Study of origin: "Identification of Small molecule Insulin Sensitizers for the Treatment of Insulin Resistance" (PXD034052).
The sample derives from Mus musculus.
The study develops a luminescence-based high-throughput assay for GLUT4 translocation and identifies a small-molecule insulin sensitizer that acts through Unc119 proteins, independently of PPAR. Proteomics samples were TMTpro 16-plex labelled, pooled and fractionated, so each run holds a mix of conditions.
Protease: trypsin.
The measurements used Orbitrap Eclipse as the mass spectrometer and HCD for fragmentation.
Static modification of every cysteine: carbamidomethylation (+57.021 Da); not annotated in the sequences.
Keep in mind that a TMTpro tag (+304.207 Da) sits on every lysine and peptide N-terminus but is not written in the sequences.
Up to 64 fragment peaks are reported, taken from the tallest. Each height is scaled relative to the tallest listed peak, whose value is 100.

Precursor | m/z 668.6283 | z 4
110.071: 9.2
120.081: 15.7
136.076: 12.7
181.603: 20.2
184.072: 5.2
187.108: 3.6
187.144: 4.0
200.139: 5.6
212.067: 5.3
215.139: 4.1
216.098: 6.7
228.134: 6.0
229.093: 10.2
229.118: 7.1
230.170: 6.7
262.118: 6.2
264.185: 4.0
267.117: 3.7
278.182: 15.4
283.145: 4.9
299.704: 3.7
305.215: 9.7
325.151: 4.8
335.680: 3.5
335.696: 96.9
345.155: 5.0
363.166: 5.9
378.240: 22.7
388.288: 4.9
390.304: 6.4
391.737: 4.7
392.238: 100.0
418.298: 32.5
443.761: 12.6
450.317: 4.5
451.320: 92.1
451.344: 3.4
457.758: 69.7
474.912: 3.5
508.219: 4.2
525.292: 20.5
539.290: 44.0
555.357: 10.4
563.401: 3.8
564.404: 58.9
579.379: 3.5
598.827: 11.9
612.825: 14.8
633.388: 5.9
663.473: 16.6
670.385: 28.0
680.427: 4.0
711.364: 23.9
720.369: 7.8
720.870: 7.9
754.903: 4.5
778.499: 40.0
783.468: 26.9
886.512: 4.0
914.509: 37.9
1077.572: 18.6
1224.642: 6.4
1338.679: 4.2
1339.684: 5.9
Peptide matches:
1) LHDLMYFNTLNNIDVIK - 99%
PTMs: only the fixed ones | Chemical formula: C110[13C]14H197N25[15N]4O33S | Matched intensity: 83% | Bonds covered: 13 of 16 | Protein match: Cytosolic phospholipase A2 (Pla2g4a, P47713) | Order not fixed by the main ion series: L10-I13
Fragment ions:
110.071: 9.2 = imm H
120.081: 15.7 = imm F
136.076: 12.7 = imm Y
181.603: 20.2 = ?
184.072: 5.2 = ?
187.108: 3.6 = ?
187.144: 4.0 = int TL-CO
200.139: 5.6 = int LN-CO
212.067: 5.3 = ?
215.139: 4.1 = int TL
216.098: 6.7 = int NT
228.134: 6.0 = int LN
229.093: 10.2 = int NN
229.118: 7.1 = int DL
230.170: 6.7 = ?
262.118: 6.2 = int FN
264.185: 4.0 = ?
267.117: 3.7 = ?
278.182: 15.4 = b2++
283.145: 4.9 = ?
299.704: 3.7 = ?
305.215: 9.7 = intact tag
325.151: 4.8 = ?
335.680: 3.5 = ?
335.696: 96.9 = b3++
345.155: 5.0 = int FNT-H2O
363.166: 5.9 = int FNT
378.240: 22.7 = ?
388.288: 4.9 = ?
390.304: 6.4 = a1
391.737: 4.7 = ?
392.238: 100.0 = b4++
418.298: 32.5 = b1
443.761: 12.6 = ?
450.317: 4.5 = ?
451.320: 92.1 = y1
451.344: 3.4 = ?
457.758: 69.7 = b5++
474.912: 3.5 = ?
508.219: 4.2 = ?
525.292: 20.5 = ?
539.290: 44.0 = b6++
555.357: 10.4 = b2
563.401: 3.8 = ?
564.404: 58.9 = y2
579.379: 3.5 = ?
598.827: 11.9 = ?
612.825: 14.8 = b7++
633.388: 5.9 = ?
663.473: 16.6 = y3
670.385: 28.0 = b3
680.427: 4.0 = ?
711.364: 23.9 = b9-H2O++
720.369: 7.8 = b9++
720.870: 7.9 = b9++ 13C
754.903: 4.5 = ?
778.499: 40.0 = y4
783.468: 26.9 = b4
886.512: 4.0 = a5
914.509: 37.9 = b5
1077.572: 18.6 = b6
1224.642: 6.4 = b7
1338.679: 4.2 = b8
1339.684: 5.9 = b8 13C